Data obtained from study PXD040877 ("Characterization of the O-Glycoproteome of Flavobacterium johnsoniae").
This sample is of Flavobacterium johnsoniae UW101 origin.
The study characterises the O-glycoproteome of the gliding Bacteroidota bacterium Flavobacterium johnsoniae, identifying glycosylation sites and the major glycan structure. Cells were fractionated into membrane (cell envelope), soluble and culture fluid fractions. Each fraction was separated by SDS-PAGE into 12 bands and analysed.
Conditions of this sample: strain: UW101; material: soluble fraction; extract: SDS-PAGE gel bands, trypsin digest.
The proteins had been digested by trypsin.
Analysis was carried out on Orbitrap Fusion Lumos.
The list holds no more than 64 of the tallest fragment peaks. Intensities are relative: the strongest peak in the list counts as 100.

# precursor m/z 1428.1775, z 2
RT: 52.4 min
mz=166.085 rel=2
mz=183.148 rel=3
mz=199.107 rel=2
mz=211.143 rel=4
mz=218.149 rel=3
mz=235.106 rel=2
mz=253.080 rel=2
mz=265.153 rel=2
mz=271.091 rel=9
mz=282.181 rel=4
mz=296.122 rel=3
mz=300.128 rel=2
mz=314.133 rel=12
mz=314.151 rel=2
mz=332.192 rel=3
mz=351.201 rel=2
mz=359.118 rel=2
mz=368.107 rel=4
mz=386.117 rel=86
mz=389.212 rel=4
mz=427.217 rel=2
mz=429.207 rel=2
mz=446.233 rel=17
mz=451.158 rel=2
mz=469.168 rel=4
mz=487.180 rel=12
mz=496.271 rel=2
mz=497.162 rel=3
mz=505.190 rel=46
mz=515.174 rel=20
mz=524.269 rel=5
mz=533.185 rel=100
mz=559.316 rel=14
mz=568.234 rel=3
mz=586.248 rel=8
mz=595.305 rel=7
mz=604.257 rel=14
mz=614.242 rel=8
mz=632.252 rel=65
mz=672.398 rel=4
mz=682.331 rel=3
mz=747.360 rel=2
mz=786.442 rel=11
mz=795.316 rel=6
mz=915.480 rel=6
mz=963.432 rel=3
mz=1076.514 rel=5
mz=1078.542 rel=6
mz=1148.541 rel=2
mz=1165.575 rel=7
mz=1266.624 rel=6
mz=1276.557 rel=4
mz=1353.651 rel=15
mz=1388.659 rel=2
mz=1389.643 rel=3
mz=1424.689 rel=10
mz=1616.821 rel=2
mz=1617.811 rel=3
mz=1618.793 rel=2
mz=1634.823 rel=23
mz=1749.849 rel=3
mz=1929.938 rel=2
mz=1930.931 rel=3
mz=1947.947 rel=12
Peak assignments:
- y2 +AK, 218.149
- y3 +N, 332.192
- y4 +G, 389.212
- y5 +G, 446.233
- y6 +L, 559.316
- y7 +I, 672.398
- y8 +N, 786.442
- y9 +E, 915.480
- y10 +Y, 1078.542
- y11 +S, 1165.575
- y12 +T, 1266.624
- y13 +S, 1353.651
- y14 +A, 1424.689
- y16 +PL, 1634.823
- y17 +D, 1749.849
- y19 +PT, 1947.947
- b2 +(+26.02)-ED, 271.091
- b3 +D, 386.117
- b4 +F, 533.185
- b5 +V, 632.252
- b6 +Y, 795.316
- y5-17, 429.207
- y11-17, 1148.541
- y16-18, 1616.821
- y16-17, 1617.811
- y19-18, 1929.938
- y19-17, 1930.931
- b2-18, 253.080
- b3-18, 368.107
- b4-18, 515.174
- b5-18, 614.242
- a4, 505.190
- a5, 604.257
- internal LP-28, 183.148
- internal PT, 199.107
- internal LP, 211.143
- internal PLA, 282.181
- internal PTD-18, 296.122
- internal GGNA, 300.128
- internal PTD, 314.133
- internal LPTD, 427.217
- internal PTDPL, 524.269
- internal PTDPLA, 595.305
Peptide call: (+26.02)-EDDFVYLPTDPLASTSYENILGGNAK
Confidence in the match: good, 90%
Also possible: none close
Modifications: an acetaldehyde adduct on the N-terminus; Calculated monoisotopic mass: 2854.3549 Da; Precursor mass error: -5.1 ppm; Intensity explained: 89%; Bonds covered: 21 of 25; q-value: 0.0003; Source protein: SusC-like TonB-dependent receptor (Fjoh_0736, A5FLZ8); Order taken from the database: E1-D2, P8-T9, P11-L12, A25-K26